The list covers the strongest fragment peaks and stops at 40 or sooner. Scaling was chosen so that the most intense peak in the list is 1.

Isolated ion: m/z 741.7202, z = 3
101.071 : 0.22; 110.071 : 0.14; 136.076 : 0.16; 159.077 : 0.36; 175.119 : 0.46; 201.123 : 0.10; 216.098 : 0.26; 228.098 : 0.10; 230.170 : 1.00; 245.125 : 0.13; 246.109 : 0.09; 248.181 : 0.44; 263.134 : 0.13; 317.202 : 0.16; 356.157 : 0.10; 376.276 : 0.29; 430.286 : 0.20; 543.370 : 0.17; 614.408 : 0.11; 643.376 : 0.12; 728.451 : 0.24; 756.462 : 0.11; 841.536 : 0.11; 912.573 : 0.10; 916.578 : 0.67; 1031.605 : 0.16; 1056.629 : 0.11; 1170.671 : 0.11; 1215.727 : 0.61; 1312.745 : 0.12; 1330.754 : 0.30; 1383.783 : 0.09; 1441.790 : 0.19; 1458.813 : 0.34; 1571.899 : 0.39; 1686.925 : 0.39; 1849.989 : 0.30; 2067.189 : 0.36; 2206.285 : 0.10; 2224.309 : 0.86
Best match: TGSQYDIQDAIDK[+229.1629]GLVDR
ID confidence: 99%
Alternatives: none close
Modifications: a TMT 6/10/11-plex tag on K13
Formula: C92[13C]4H156N25[15N]O34
Explained intensity: 60%
Backbone bonds with an ion: 11 of 17
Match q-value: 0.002
Protein match: Desmoplakin (DSP, P15924)
Taxon: Homo sapiens
Stretches of unproven order: T1-G2, A10-I11, K13-D17
Peaks accounted for:
101.071 : 0.22 immonium Q; 110.071 : 0.14 ?; 136.076 : 0.16 immonium Y; 159.077 : 0.36 b_2; 175.119 : 0.46 y_1; 201.123 : 0.10 ?; 216.098 : 0.26 int(SQ); 228.098 : 0.10 b_3-H2O; 230.170 : 1.00 cleaved tag; 245.125 : 0.13 ?; 246.109 : 0.09 b_3; 248.181 : 0.44 ?; 263.134 : 0.13 ?; 317.202 : 0.16 ?; 356.157 : 0.10 b_4-H2O; 376.276 : 0.29 ?; 430.286 : 0.20 ?; 543.370 : 0.17 ?; 614.408 : 0.11 ?; 643.376 : 0.12 ?; 728.451 : 0.24 ?; 756.462 : 0.11 ?; 841.536 : 0.11 ?; 912.573 : 0.10 ?; 916.578 : 0.67 y_6; 1031.605 : 0.16 y_7; 1056.629 : 0.11 ?; 1170.671 : 0.11 ?; 1215.727 : 0.61 y_9; 1312.745 : 0.12 y_10-H2O; 1330.754 : 0.30 y_10; 1383.783 : 0.09 ?; 1441.790 : 0.19 y_11-NH3; 1458.813 : 0.34 y_11; 1571.899 : 0.39 y_12; 1686.925 : 0.39 y_13; 1849.989 : 0.30 y_14; 2067.189 : 0.36 ?; 2206.285 : 0.10 ?; 2224.309 : 0.86 ?

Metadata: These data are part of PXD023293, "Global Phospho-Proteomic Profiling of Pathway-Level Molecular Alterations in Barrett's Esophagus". The origin of the sample is Homo sapiens. Recorded for this sample: material: esophageal biopsy; multiplexed: Barrett's esophagus, paired adjacent normal and non-Barrett's control biopsies. The protease used was trypsin. MS instrument: Q Exactive HF-X. Processing: isotope clusters collapsed and converted to charge 1; other peaks left as measured.